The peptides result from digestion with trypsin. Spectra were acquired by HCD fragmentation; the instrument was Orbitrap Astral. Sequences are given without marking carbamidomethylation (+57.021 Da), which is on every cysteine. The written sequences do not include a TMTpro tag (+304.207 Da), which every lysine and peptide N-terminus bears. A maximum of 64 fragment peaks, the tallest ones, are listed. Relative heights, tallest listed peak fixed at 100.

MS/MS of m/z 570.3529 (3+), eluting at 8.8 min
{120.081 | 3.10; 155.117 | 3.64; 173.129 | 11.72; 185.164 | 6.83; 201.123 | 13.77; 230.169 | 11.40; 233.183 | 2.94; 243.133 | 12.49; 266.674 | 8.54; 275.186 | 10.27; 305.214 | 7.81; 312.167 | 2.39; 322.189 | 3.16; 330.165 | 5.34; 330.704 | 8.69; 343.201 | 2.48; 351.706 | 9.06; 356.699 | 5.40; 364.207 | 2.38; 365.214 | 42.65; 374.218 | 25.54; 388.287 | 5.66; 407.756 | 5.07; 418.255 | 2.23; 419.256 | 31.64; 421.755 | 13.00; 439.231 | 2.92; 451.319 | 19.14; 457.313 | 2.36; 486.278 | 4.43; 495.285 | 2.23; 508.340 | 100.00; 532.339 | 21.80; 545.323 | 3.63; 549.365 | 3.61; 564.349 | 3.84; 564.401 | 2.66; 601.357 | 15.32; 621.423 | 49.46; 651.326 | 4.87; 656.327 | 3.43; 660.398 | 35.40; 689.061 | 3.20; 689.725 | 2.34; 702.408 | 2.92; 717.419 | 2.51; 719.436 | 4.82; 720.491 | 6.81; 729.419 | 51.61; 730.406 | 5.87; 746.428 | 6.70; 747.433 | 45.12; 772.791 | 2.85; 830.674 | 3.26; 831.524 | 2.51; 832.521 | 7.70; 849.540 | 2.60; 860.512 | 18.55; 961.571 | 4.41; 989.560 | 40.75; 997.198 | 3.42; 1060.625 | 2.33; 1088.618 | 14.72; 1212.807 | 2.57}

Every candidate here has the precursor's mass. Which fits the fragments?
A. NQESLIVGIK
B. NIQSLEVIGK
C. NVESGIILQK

The answer is NIQSLEVIGK, option B. b and y ions matched to peaks: 7 for A, 12 for B and 2 for C.

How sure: near certain, 99%
What each peak is:
- 451.319: y1
- 508.340: y2
- 621.423: y3
- 720.491: y4
- 849.540: y5
- 419.256: b1
- 532.339: b2
- 660.398: b3
- 747.433: b4
- 860.512: b5
- 989.560: b6
- 1088.618: b7
- 831.524: y5-H2O
- 729.419: b4-H2O
- 730.406: b4-NH3
- 719.436: a4
- 832.521: a5
- 1060.625: a7
- 564.349: precursor-H2O^3
- 173.129: internal-SL-CO
- 201.123: internal-SL
- 243.133: internal-LE
- 330.165: internal-SLE
- 305.214: tag ion